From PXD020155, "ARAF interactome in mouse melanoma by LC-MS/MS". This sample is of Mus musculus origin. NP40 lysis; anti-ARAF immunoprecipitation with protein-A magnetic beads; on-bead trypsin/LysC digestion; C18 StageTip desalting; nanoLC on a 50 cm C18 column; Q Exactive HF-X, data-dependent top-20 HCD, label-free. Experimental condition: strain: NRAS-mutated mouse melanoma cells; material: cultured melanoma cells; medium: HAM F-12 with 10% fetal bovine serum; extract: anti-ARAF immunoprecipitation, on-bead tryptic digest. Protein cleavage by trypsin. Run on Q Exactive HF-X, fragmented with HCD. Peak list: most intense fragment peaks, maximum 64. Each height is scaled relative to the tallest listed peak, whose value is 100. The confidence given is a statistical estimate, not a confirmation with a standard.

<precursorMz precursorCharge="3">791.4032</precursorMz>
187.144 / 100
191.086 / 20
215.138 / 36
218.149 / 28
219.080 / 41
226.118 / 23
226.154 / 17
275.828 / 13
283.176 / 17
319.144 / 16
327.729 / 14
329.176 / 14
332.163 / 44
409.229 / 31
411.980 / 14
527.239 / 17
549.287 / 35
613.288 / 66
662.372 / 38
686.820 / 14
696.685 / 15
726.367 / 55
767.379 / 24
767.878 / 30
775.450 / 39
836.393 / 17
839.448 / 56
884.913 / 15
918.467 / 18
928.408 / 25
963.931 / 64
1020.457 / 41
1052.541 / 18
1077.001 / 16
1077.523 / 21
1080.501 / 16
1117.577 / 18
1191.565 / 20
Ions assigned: a2 = 187.144 | b2 = 215.138 | y3 = 409.229 | y5-64 = 549.287 | y5 = 613.288 | y6-64 = 662.372 | y6 = 726.367 | b14^2 = 767.379 | b14^2+i = 767.878 | y7-64 = 775.450 | y7 = 839.448
Call: TIIDKSSEM(ox)GIENVILGM(ox)PHR 0.90
Calculated monoisotopic mass: 2371.1876 Da; Precursor mass error: +0.1 ppm; Intensity explained: 46%; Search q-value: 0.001; Source protein: 2-oxoglutarate dehydrogenase-like, mitochondrial (Ogdhl, E9Q7L0); Order not fixed by the main ion series: T1-I2, I3-V14, G17-M18, P19-R21